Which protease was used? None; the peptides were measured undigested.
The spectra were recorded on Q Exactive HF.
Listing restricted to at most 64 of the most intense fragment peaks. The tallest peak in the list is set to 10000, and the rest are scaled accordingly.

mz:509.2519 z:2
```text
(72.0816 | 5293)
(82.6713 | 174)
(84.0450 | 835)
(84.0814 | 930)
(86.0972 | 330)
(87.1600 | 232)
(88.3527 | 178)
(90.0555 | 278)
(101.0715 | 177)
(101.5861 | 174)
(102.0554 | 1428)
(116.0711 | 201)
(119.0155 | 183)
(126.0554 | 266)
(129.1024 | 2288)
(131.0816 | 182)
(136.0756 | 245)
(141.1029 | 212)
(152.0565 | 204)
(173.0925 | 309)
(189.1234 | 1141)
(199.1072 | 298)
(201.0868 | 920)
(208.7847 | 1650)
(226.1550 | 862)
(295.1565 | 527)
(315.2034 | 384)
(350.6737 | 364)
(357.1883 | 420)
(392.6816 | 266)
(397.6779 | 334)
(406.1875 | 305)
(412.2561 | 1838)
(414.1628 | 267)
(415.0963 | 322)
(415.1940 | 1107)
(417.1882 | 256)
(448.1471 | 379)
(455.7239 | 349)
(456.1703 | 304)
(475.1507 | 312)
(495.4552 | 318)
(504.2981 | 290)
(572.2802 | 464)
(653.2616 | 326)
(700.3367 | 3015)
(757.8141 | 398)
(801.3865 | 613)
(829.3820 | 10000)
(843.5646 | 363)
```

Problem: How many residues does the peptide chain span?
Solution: A total of 9 residues.

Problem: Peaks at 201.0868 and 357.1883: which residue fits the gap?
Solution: Observed difference: 156.1015. Matching residue: arginine (R). Residue mass: 156.1011.

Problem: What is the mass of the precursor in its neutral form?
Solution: Evaluating 2 × (m/z − 1.00728) gives 1016.489 Da.

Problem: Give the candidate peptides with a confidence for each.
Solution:
- AERQSQEVA (near certain)

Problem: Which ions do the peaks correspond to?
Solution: 829.3820 b7, 72.0816 imm. V, 700.3367 b6, 102.0554 imm. E, 189.1234 y2, 415.1940 b7 2+, 201.0868 b2, 84.0450 imm. E-H2O, 801.3865 a7, 572.2802 b5, 357.1883 b3, 350.6737 b6 2+, 455.7239 b8-H2O 2+, 173.0925 a2, 406.1875 b7-H2O 2+, 90.0555 y1, 101.0715 imm. Q